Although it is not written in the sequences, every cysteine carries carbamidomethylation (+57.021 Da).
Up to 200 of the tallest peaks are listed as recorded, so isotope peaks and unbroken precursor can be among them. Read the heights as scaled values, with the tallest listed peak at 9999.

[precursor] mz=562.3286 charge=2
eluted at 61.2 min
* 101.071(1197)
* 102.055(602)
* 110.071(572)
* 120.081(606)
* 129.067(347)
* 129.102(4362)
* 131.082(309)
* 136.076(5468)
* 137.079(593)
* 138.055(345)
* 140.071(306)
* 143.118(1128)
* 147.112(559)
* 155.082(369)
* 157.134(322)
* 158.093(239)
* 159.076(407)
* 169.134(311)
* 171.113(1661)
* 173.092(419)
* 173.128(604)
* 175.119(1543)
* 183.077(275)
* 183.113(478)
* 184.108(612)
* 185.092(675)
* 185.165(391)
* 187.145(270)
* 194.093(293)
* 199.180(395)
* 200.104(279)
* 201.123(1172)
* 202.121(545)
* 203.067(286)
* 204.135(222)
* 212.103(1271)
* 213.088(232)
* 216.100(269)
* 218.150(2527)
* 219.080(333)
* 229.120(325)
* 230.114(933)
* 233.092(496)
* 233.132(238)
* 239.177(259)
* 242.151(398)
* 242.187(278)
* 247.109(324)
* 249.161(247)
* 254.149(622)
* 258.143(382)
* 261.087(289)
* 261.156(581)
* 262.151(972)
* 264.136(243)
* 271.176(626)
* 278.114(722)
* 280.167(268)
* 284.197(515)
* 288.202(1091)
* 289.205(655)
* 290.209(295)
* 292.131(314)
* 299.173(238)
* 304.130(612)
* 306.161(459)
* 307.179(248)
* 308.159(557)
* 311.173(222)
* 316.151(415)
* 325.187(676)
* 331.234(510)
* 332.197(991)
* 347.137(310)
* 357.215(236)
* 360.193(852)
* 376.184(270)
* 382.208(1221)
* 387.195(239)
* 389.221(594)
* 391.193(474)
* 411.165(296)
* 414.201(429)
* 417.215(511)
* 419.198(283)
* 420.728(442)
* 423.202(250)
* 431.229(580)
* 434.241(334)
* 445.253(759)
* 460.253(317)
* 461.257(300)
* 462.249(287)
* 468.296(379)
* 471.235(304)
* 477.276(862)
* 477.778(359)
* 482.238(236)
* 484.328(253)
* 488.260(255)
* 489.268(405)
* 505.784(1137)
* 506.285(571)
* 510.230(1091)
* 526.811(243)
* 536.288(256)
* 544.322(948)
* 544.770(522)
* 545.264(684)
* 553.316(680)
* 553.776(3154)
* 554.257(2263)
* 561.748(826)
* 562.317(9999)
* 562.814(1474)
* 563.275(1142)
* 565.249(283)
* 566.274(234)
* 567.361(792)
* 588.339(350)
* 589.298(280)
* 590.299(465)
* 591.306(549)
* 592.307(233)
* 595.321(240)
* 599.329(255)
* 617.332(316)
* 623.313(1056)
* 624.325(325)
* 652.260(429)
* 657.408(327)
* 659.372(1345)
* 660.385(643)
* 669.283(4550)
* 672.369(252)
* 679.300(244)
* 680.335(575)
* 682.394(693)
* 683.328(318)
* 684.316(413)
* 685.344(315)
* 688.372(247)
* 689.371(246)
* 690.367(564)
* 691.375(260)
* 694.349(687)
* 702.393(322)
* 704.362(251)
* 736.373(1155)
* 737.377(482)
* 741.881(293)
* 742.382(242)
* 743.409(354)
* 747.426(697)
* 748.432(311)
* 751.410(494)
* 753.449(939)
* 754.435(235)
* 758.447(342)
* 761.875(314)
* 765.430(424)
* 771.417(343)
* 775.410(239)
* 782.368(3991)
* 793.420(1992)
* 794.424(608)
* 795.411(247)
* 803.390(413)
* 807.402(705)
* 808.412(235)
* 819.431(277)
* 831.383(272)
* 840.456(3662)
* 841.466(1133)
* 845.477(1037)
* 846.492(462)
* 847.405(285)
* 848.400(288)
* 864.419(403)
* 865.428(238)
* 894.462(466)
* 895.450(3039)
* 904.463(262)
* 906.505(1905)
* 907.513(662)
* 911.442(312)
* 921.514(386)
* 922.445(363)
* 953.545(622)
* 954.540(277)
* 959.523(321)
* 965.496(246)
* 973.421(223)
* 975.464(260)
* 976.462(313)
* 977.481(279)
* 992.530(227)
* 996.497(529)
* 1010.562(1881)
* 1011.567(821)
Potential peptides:
1) LGLSADHVIKA (confidence 99%)
Mods: none | Chemical formula: C50H86N14O15 | Calculated monoisotopic mass: 1122.6397 Da | Bond coverage: 8 of 10 | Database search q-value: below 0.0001 | Precursor neutral mass: 1122.643 Da | Stretches of unproven order: S4-A5, K10-A11
Identified fragments: H immonium = 110.071 | a2 = 143.118 | b2 = 171.113 | y2-17 = 201.123 | y2 = 218.150 | internal-GLS = 258.143 | b3 = 284.197 | y3 = 331.234 | internal-SADH = 411.165 | y8^2 = 420.728 | internal-ADHV = 423.202 | y9^2 = 477.276 | y9^2 M+1 = 477.778 | y10^2 = 505.784 | y10^2 M+1 = 506.285 | precursor-18^2 = 553.316 | y5 = 567.361 | y6 = 682.394 | b7 = 694.349 | a8 = 765.430 | b8-18 = 775.410 | b8 = 793.420 | b8 M+1 = 794.424 | y8 = 840.456 | y8 M+1 = 841.466 | b9 = 906.505 | b9 M+1 = 907.513 | y9 = 953.545 | y10 = 1010.562 | y10 M+1 = 1011.567
Likely interfering peptide: QTIIDYESR, 2+, precursor 562.78. Ions: y1 = 175.119 | b2 = 230.114 | y2 = 262.151 | y3 = 391.193 | y4 = 554.257 | y5 = 669.283 | y6 = 782.368 | y7 = 895.450 | y8 = 996.497

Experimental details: Digestion enzyme: trypsin. Tandem mass spectra were obtained on Orbitrap Exploris 480 by means of HCD fragmentation.